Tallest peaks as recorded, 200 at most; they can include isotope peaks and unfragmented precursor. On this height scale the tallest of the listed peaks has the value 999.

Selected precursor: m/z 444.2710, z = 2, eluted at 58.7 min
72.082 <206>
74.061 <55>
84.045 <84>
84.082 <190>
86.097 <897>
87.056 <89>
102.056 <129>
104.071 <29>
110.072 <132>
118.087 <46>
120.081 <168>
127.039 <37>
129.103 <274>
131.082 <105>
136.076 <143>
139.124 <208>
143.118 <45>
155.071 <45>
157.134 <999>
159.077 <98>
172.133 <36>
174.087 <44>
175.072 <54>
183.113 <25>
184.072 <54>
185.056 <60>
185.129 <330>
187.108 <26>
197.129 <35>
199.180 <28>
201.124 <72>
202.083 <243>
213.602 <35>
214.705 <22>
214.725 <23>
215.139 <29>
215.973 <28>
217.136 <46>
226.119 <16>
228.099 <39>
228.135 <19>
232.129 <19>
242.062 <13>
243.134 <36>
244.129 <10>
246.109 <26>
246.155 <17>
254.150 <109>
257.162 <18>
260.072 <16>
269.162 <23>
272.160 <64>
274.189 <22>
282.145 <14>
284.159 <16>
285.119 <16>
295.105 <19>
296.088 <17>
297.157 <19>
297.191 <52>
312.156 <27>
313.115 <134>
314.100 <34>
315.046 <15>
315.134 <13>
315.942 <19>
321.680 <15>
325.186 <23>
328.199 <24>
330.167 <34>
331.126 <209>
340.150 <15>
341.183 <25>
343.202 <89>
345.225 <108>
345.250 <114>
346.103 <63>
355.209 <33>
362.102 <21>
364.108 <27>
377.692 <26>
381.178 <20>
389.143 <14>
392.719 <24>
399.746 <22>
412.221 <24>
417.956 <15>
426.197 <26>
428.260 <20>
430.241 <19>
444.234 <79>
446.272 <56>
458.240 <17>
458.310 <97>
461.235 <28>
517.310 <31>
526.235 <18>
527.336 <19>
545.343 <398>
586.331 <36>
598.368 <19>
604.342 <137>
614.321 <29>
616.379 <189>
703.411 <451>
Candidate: ALSASLARV
How sure: 99%
Mods: none
Molecular formula: C38H70N12O12
Mass error: +4.3 ppm
Bond coverage: 7 of 8
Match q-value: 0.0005
Protein: Pescadillo homolog (PES1, O00541)
Order not fixed by the main ion series: A1-L2
Ions assigned: [(72.08, "imm. V"), (86.10, "imm. L/I"), (118.09, "y1"), (131.08, "int SA-CO"), (157.13, "a2"), (159.08, "int SA"), (183.11, "int LS-H2O"), (185.13, "b2"), (201.12, "int LS"), (228.10, "int SAS-H2O"), (246.11, "int SAS"), (254.15, "b3-H2O"), (257.16, "y2-NH3"), (272.16, "b3"), (274.19, "y2"), (325.19, "b4-H2O"), (328.20, "y3-NH3"), (343.20, "b4"), (345.23, "y3"), (399.75, "y8-H2O^2+"), (412.22, "b5-H2O"), (428.26, "int SLAR"), (458.31, "y4"), (527.34, "y5-H2O"), (545.34, "y5"), (598.37, "y6-H2O"), (616.38, "y6"), (703.41, "y7")]

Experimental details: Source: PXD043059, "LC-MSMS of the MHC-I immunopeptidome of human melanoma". The biological source of the sample is Homo sapiens. The peptides were measured without protease digestion. Note that the instrument was orbitrap.